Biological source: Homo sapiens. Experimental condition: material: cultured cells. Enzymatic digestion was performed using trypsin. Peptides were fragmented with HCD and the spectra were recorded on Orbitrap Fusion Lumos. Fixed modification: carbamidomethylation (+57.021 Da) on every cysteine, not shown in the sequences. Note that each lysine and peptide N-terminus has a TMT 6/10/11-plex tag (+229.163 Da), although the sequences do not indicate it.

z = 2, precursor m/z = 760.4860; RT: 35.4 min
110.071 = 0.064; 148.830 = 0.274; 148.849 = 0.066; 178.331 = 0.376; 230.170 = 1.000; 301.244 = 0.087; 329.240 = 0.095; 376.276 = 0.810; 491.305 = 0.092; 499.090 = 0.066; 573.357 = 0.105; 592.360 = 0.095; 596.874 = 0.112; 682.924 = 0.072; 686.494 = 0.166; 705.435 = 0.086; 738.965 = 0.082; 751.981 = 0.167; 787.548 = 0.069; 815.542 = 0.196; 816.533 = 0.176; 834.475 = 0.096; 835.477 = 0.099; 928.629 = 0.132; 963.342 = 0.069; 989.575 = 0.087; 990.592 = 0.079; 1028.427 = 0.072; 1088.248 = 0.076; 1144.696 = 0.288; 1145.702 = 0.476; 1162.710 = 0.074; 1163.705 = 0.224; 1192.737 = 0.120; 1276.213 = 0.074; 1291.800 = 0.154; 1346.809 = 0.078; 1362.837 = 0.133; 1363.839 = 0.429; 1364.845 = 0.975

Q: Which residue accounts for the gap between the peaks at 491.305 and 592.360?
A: Delta = 101.055; match: threonine (T) (residue mass 101.048).

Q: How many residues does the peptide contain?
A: A total of 7 residues.

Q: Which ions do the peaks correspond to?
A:
  376.276 y1 +K
  491.305 y2 +D
  592.360 y3 +T
  705.435 y4 +I
  834.475 y5 +E
  329.240 b1 +V
  686.494 b2 +K
  815.542 b3 +E
  928.629 b4 +I
  1144.696 b6 +TD
  301.244 a1
  787.548 a3
  751.981 precursor-NH3^2
  230.170 whole tag
  835.477 y5 isotope

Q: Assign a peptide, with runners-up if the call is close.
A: {"VKEITDK": "secure"}

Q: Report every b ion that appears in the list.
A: b1, b2, b3, b4 and b6.

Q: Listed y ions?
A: y1, y2, y3, y4 and y5.